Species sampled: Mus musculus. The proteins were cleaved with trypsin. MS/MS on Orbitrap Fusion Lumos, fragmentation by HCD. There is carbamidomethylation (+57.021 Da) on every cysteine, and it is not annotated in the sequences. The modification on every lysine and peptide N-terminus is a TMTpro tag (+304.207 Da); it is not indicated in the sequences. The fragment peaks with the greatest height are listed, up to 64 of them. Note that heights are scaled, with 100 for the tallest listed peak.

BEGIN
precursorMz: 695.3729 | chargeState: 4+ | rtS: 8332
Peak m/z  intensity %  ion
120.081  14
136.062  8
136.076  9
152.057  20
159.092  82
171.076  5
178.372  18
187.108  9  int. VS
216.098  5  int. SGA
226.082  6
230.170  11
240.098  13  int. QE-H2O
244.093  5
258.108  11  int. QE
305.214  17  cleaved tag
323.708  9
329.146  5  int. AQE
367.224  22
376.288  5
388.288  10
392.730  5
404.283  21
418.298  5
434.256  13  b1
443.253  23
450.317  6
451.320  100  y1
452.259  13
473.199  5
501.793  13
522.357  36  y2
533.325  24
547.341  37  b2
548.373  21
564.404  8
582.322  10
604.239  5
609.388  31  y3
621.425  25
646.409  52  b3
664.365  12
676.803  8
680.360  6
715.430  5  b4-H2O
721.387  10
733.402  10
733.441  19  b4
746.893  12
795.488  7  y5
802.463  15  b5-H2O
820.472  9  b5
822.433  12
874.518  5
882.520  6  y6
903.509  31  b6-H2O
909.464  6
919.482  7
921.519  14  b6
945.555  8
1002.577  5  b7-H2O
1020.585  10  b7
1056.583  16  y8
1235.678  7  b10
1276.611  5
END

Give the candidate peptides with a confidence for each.
#1 ELVSSTVSGAQEMVSSSVSSAK, 99%
Likely co-fragmented peptide: VVDDWANDGWGLK/3 at m/z 695.04, with y2 564.404, y3 621.425, b4 733.402, b5 919.482, b9 1276.611